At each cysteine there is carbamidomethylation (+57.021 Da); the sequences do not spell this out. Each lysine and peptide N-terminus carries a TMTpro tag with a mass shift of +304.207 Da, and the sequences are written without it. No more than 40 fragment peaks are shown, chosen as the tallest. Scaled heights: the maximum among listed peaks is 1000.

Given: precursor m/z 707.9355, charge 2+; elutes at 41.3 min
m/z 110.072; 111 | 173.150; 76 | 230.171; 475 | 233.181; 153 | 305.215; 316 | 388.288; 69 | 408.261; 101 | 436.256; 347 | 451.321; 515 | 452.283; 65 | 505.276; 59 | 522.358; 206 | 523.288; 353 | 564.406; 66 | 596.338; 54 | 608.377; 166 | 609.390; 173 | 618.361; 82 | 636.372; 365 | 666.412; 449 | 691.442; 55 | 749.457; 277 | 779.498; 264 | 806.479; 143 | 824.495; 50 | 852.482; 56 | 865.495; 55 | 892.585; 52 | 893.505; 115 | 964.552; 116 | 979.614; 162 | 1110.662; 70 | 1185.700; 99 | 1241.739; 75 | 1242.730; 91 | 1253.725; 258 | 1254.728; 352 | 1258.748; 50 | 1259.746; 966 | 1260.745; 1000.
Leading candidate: MSILGSAK, probability 99%
Modified residues: only the fixed ones
Calculated monoisotopic mass: 1413.8511 Da
Matched intensity: 50%
Bond coverage: 7 of 7
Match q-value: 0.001
Protein: Fatty acid synthase (FASN, P49327)
Species: Homo sapiens
Termini: one end was not made by the enzyme
Ion assignments: 451.321: y1 +K, 522.358: y2 +A, 609.390: y3 +S, 666.412: y4 +G, 779.498: y5 +L, 892.585: y6 +I, 979.614: y7 +S, 436.256: b1 +M, 523.288: b2 +S, 636.372: b3 +I, 749.457: b4 +L, 806.479: b5 +G, 893.505: b6 +S, 964.552: b7 +A, 505.276: b2-H2O, 618.361: b3-H2O, 408.261: a1, 608.377: a3, 305.215: cleaved tag

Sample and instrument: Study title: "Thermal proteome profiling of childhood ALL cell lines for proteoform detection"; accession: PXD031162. Taxonomy: Homo sapiens. The sample: material: cells; health: childhood B cell precursor acute lymphoblastic leukemia; extract: soluble protein after heat treatment; fraction: 57. Proteins were proteolysed with trypsin. The fragmentation method was HCD, and the measurements were made on Q Exactive HF.